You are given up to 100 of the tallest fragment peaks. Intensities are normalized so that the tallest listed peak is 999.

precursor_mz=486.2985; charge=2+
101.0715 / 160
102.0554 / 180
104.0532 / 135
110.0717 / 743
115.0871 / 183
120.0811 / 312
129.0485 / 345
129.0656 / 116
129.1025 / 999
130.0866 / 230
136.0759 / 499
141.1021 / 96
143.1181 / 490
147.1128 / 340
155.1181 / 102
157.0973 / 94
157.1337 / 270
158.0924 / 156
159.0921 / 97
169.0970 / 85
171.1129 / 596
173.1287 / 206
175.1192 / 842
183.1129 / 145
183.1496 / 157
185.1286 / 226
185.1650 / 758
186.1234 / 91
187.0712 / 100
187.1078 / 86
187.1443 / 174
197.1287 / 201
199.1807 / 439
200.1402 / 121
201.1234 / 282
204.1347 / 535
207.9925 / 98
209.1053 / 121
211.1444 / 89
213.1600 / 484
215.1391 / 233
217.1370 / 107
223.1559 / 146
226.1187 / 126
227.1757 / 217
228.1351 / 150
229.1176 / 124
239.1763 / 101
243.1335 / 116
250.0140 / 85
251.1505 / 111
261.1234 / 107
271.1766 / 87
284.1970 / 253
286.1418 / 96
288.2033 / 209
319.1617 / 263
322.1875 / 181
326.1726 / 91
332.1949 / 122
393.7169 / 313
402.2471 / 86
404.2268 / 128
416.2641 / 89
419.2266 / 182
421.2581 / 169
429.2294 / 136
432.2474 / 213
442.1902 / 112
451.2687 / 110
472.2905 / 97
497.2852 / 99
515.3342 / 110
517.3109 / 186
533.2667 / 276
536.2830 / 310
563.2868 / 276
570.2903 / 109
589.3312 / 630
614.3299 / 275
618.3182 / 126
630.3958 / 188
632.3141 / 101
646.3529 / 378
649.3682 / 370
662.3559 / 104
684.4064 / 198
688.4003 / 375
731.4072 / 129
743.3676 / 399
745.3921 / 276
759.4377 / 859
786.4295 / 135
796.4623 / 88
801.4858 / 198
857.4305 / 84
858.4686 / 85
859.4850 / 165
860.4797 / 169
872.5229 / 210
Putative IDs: {"VALVGLSGAGK": "toss-up", "VAIVGLSGAGK": "toss-up"}
Leucine and isoleucine cannot be told apart here.
Labelled peaks under the best match: y1-H2O (129.1025), y1-NH3 (130.0866), a2 (143.1181), y1 (147.1128), b2 (171.1129), y2-H2O (186.1234), y2-NH3 (187.1078), y2 (204.1347), b3 (284.1970), y4 (332.1949), y5 (419.2266), y7 (589.3312), y8 (688.4003), y9 (801.4858), y10 (872.5229)

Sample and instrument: The proteins underwent trypsin digestion. The measurements were made on Q Exactive.